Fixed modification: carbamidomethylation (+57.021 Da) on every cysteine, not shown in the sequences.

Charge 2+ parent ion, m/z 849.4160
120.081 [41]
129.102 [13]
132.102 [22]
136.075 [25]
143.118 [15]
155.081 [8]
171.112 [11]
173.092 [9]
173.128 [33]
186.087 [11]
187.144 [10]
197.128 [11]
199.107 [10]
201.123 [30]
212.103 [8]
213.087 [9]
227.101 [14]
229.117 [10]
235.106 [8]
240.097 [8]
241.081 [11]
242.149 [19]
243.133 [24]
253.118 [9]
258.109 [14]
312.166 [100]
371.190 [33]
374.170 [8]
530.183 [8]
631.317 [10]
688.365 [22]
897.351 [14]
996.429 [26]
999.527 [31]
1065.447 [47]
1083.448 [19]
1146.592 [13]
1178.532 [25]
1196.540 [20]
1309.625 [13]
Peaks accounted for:
- 132.102: y_1
- 243.133: y_2-H2O
- 371.190: y_3-H2O
- 897.351: b_8
- 996.429: b_9
- 1065.447: b_10-H2O
- 1083.448: b_10
- 1178.532: b_11-H2O
- 1196.540: b_11
- 1309.625: b_12
Putative peptide: VSVHDEDDVSLIQEL - 0.90
Formula: C72H116N18O29
Monoisotopic mass: 1696.8156 Da
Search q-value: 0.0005
From protein: Carboxypeptidase B (Cpb1, B2RS76)
Protein's organism: Mus musculus
Precursor neutral mass: 1696.817 Da
Termini: one end was not made by the enzyme
Residues whose order the peaks leave open: V1-D8, Q13-E14

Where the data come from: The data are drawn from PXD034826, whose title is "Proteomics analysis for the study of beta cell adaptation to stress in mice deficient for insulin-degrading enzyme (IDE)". The sample material stems from Mus musculus. Enzyme used for proteolysis: trypsin. MS used: timsTOF. Peaks come from MaxQuant's processed lists, in which most multiply charged fragments are given as 1+.